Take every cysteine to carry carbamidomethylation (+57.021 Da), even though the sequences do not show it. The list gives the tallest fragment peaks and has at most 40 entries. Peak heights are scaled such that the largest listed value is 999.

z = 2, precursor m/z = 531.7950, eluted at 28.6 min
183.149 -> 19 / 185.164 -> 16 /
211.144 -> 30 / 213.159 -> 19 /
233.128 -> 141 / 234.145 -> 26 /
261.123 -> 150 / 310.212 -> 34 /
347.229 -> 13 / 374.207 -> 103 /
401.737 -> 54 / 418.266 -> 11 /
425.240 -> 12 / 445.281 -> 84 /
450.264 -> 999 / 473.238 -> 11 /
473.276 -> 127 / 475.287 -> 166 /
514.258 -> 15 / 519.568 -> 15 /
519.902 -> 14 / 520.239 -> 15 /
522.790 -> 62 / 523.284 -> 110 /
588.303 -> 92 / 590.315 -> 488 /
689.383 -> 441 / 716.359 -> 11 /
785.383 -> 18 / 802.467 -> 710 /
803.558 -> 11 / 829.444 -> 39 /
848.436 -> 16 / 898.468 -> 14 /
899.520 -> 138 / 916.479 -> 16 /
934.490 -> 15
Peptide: YPLVDGALSK
Posterior probability: 99%
Other possibilities: none found
Modifications: none | Formula: C49H79N11O15 | Error: -0.2 ppm | Intensity explained: 97% | Bond coverage: 9 of 9 | Observed mass: 1061.575 Da | Residues the ladder does not order: none
Interpreted peaks: [(183.149, "int PL-28"), (185.164, "int LV-28"), (211.144, "int PL"), (213.159, "int LV"), (233.128, "a2"), (234.145, "y2"), (261.123, "b2"), (310.212, "int PLV"), (347.229, "y3"), (374.207, "b3"), (401.737, "y8^2"), (418.266, "y4"), (425.240, "int PLVD"), (445.281, "a4"), (450.264, "y9^2"), (473.276, "b4"), (475.287, "y5"), (522.790, "parent-18^2"), (523.284, "parent-17^2"), (588.303, "b5"), (590.315, "y6"), (689.383, "y7"), (716.359, "b7"), (802.467, "y8"), (829.444, "b8"), (898.468, "b9-18"), (899.520, "y9"), (916.479, "b9")]

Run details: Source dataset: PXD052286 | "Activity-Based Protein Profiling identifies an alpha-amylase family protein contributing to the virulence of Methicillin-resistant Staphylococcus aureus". Species of origin: Staphylococcus aureus. Recorded for this sample: strain: USA300 JE2; material: cells; medium: tryptic soy agar with 100 mM MgCl2; time: 24 h growth; extract: streptavidin enrichment of probe-labelled proteins. Protein cleavage by trypsin. Note that the data were acquired on LTQ Orbitrap with CID fragmentation.